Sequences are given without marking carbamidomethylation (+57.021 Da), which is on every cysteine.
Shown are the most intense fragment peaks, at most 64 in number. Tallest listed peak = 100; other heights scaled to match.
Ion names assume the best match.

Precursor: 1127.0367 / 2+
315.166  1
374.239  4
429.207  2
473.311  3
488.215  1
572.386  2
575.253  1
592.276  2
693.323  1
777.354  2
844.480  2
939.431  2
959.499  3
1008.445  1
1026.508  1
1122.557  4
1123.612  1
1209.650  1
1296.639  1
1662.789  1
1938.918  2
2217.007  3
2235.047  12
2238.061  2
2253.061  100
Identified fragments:
- 374.24: y3 +NIK
- 473.31: y4 +V
- 572.39: y5 +V
- 844.48: y8 +GQS
- 959.50: y9 +D
- 1122.56: y10 +Y
- 1296.64: y12 +SS
- 1938.92: y17
- 1026.51: y18^2 +L
- 315.17: b3 +NSL
- 429.21: b4 +N
- 592.28: b5 +Y
- 693.32: b6 +T
- 575.25: b5-NH3
- 777.35: b7-NH3
- 939.43: b8-H2O
- 2253.06: p
Suggested sequence: NSLNYTTYSSYDGQSVVNIK
Est. probability: 0.99
Chemical formula: C98H149N25O36
Monoisotopic mass: 2252.0597 Da
Intensity explained: 85%
Cleavages seen: 12 of 19
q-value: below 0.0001
From protein: TonB-linked outer membrane protein, SusC/RagA family (SAMN05444388_10231, A0A1M5IDF3)
Observed mass: 2252.059 Da
Order not fixed by the main ion series: N1-S2, T7-Y8, G13-S15, N18-K20

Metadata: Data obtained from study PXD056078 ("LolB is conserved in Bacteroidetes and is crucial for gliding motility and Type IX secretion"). The specimen is from Flavobacterium johnsoniae. Digestion protease: trypsin. The instrument in this experiment was timsTOF Pro.